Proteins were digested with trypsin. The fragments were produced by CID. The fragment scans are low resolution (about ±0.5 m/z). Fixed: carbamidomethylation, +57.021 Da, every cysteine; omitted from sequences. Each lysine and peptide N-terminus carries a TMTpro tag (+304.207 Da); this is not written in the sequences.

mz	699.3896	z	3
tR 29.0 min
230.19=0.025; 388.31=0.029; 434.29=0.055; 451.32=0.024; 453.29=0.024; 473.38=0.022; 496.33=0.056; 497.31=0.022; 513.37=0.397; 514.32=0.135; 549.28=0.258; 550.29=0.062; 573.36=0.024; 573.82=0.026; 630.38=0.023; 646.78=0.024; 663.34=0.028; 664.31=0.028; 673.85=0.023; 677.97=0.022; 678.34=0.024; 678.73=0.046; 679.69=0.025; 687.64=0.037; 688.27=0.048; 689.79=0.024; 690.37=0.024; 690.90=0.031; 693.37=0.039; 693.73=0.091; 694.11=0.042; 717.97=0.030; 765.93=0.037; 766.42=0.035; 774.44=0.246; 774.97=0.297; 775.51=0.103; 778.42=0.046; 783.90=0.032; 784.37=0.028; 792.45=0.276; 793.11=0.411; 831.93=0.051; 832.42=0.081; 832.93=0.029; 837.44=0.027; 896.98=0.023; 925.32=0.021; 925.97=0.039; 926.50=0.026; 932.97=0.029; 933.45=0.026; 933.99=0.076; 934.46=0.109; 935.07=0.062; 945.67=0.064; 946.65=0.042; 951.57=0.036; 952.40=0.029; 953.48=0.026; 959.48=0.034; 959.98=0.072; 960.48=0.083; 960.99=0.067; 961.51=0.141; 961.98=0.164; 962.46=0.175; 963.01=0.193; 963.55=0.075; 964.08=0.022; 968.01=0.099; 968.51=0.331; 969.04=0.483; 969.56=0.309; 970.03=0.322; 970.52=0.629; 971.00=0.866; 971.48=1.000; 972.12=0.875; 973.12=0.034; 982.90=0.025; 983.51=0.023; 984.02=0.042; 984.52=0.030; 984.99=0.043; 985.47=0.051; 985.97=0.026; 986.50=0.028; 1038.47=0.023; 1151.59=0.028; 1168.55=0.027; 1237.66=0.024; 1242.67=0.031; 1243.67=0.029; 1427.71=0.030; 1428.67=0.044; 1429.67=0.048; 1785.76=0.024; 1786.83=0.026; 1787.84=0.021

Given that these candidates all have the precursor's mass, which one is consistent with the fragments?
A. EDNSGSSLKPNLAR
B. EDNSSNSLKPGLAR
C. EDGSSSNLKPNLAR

Answer B: EDNSSNSLKPGLAR. Counting the matched b and y ions gives 9 for A, 18 for B and 8 for C.

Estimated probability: 99%
Fragment ions: 513.37 is y5; 792.45 is b9++; 549.28 is b2; 774.44 is y12++; 961.98 is b13++; 514.32 is y5 isotope; 934.46 is b6-NH3; 693.73 is precursor-H2O+++; 945.67 is y6; 550.29 is b2 isotope; 496.33 is y5-NH3; 434.29 is b1; 946.65 is y6 isotope; 925.97 is b12++; 951.57 is b6; 663.34 is b3; 1151.59 is b8; 837.44 is b5; 933.45 is b6-H2O; 573.36 is y8++; 1038.47 is b7; 630.38 is y9++; 673.85 is y10++; 497.31 is y5-NH3 isotope